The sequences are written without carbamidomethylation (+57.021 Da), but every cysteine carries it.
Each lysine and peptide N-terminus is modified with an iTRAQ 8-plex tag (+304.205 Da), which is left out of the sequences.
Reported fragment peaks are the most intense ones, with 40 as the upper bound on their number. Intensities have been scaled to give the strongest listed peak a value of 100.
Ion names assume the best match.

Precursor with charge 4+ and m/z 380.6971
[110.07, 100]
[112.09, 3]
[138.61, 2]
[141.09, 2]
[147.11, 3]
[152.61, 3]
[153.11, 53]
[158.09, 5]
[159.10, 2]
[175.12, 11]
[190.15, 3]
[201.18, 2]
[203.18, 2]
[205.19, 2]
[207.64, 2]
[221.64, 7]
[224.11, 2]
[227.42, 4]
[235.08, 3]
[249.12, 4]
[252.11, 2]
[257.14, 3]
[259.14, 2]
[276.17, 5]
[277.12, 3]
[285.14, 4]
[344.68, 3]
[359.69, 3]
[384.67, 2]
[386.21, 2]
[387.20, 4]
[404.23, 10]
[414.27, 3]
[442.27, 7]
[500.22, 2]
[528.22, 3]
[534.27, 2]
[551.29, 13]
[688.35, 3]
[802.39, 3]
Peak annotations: 110.07 -> H immonium, 112.09 -> R-NH3 immonium, 158.09 -> y1-NH3, 175.12 -> y1, 221.64 -> b1++, 224.11 -> internal NH-CO, 249.12 -> internal FE-CO, 252.11 -> internal NH, 257.14 -> internal HF-CO, 259.14 -> y2-NH3, 276.17 -> y2, 277.12 -> internal FE, 285.14 -> internal HF, 344.68 -> y5++, 359.69 -> b3++, 386.21 -> y3-H2O, 387.20 -> y3-NH3, 404.23 -> y3, 414.27 -> a1, 442.27 -> b1, 528.22 -> internal FENH, 534.27 -> y4-NH3, 551.29 -> y4, 688.35 -> y5, 802.39 -> y6
Top hit: HFENHFQTR (confidence 99%)
Modifications: only the fixed ones
Formula: C61[13C]7H98N21[15N]O18
Error: -2.7 ppm
Backbone bonds with an ion: 7 of 8
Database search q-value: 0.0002
From protein: DnaJ homolog subfamily B member 9 (DNAJB9, A0A452FB52)
Location: 136-144
Protein's organism: Capra hircus
Residues whose order the peaks leave open: F2-E3

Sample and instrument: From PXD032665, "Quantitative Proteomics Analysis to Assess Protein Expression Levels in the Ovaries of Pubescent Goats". The biological material was derived from Capra hircus. Conditions of this sample: strain: Anhui white goat; material: ovary; itraq mix: prepubertal and pubertal ovaries. Digest: trypsin. The instrument in this experiment was Q Exactive HF.